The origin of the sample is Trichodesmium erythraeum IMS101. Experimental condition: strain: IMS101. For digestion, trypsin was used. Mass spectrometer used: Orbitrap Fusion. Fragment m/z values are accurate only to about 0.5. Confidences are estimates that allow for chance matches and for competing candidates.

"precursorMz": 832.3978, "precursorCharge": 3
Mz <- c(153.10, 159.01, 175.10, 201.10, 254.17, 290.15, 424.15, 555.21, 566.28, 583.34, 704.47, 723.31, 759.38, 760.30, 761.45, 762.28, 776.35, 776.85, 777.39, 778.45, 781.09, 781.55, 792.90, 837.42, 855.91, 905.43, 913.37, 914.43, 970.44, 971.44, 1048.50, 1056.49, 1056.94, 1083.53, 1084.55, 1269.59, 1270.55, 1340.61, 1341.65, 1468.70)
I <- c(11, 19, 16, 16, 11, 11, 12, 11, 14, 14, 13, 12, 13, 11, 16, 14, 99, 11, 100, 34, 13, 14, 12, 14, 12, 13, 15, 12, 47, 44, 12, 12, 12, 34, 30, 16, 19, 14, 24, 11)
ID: VGPMNN[Deamidated]GDGLAQAWLGHPIFEDR (0.30) / VGPMN[Deamidated]NGDGLAQAWLGHPIFEDR (0.05)
Neutral mass: 2494.172 Da
Fragment assignments for the first candidate:
  175.10 y1
  290.15 y2
  566.28 y4
  776.35 y6
  913.37 y7
  970.44 y8
  1083.53 y9
  1269.59 y10
  1340.61 y11
  1468.70 y12
  855.91 y15++
  1056.49 y19++
  704.47 y19+++
  254.17 b3
  759.38 y6-NH3
  761.45 y13-H2O++
  159.01 imm. W